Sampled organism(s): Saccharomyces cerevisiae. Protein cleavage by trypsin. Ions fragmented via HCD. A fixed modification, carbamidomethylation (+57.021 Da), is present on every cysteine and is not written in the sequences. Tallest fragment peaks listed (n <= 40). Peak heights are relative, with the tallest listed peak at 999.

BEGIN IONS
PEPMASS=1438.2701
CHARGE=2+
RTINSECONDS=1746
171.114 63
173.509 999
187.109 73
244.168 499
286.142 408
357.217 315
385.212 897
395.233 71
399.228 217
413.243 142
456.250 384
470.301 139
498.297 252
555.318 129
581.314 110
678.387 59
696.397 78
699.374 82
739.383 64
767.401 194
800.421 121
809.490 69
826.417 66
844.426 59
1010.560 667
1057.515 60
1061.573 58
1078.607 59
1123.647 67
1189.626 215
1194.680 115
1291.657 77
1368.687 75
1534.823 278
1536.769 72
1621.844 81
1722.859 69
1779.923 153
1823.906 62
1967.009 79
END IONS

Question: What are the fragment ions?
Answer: y2 +PK at 244.168, y4 +PD at 456.250, y5 +V at 555.318, y7 +GS at 699.374, y8 +T at 800.421, y10 +PI at 1010.560, y11 +L at 1123.647, y12 +A at 1194.680, y15 +PQD at 1534.823, y16 +S at 1621.844, y18 +GT at 1779.923, y23++ at 1189.626, b2 +AV at 171.114, b3 +D at 286.142, b4 +V at 385.212, b5 +I at 498.297, b7 +PT at 696.397, b8 +I at 809.490, b7-H2O at 678.387, b10-H2O at 1078.607, a4 at 357.217, a5 at 470.301, internal SV at 187.109, internal PTIT at 413.243

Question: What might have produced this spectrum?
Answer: AVDVIPTITWGTSPQDALPITGSVPDPK (confidence 99%)

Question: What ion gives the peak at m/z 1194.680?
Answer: m/z 1194.680 is assigned as y12, that is, the last 12 residues (ALPITGSVPDPK), charge 1+.

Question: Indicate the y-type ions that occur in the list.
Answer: y2, y4, y5, y7, y8, y10, y11, y12, y15, y16, y18 and y23.

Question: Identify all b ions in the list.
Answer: b2, b3, b4, b5, b7 and b8.

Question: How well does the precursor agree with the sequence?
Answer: The deviation from the calculated m/z of 1438.2580 is +8.4 ppm.